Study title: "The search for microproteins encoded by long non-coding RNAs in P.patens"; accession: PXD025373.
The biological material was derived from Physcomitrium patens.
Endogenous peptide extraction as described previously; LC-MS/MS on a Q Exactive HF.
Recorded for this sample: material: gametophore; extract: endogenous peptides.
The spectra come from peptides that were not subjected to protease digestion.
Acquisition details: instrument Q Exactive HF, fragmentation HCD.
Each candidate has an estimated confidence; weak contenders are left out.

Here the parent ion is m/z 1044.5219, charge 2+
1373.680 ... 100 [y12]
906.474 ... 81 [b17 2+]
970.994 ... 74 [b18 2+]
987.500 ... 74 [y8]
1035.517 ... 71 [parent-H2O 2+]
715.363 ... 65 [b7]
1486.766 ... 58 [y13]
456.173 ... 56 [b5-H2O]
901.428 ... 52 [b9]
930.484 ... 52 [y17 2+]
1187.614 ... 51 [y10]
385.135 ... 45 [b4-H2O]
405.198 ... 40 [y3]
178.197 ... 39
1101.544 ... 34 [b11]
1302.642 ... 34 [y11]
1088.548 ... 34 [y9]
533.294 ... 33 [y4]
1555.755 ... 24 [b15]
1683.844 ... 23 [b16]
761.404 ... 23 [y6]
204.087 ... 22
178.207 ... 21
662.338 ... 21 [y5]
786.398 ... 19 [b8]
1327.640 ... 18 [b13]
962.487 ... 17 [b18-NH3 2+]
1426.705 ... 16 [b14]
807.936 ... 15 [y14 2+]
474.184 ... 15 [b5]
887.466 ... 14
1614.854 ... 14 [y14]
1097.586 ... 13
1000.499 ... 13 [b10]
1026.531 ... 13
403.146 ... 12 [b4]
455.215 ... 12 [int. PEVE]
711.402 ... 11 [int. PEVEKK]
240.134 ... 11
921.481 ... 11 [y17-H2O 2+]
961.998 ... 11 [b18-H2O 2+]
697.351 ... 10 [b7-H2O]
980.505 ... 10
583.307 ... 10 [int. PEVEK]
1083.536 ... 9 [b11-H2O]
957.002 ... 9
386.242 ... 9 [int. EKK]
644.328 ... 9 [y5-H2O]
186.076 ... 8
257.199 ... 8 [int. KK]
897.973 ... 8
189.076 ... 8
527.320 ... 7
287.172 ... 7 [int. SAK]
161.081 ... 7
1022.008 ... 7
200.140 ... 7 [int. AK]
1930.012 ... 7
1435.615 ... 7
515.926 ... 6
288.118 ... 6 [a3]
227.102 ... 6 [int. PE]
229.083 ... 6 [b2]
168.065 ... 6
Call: [Acetyl]-ADSSAKIADVTPEVEKKEE, confident, 99%
Formula: C88H146N22O36; Calculated monoisotopic mass: 2087.0270 Da; Explained intensity: 86%; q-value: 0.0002; Taxon: Physcomitrium patens; Order taken from the database: A1-D2, P12-E13